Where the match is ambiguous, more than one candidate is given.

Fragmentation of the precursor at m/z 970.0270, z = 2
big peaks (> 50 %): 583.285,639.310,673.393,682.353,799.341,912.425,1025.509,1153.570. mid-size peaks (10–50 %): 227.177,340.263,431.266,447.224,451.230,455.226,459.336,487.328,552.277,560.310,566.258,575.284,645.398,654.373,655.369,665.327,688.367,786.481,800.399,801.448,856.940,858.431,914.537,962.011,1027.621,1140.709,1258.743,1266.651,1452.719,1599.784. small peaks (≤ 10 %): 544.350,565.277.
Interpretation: ILIFGELQLLC(cam)STFER
Est. probability: 0.99
Other candidates: nothing close
Molecular formula: C89H143N21O25S; Theoretical neutral mass: 1938.0285 Da; Precursor mass error: +5.7 ppm; Intensity explained: 71%; Measured neutral mass: 1938.039 Da; Order not shown by the fragments: F14-R16
Assignments: {"227.177": "b2", "340.263": "b3", "431.266": "LIFG internal", "447.224": "IFGE internal", "451.230": "y3", "459.336": "a4", "487.328": "b4", "544.350": "b5", "552.277": "y4", "639.310": "y5", "645.398": "a6", "673.393": "b6", "786.481": "b7", "799.341": "y6", "800.399": "y13^2+", "856.940": "y14^2+", "912.425": "y7", "914.537": "b8", "1025.509": "y8", "1027.621": "b9", "1140.709": "b10", "1153.570": "y9", "1266.651": "y10", "1452.719": "y12", "1599.784": "y13"}

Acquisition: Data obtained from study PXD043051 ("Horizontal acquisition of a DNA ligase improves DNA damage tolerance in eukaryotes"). The origin of the sample is Adineta vaga. The sample: material: whole animal soluble protein extract. Digestion was done with trypsin. The instrument in this experiment was timsTOF Pro.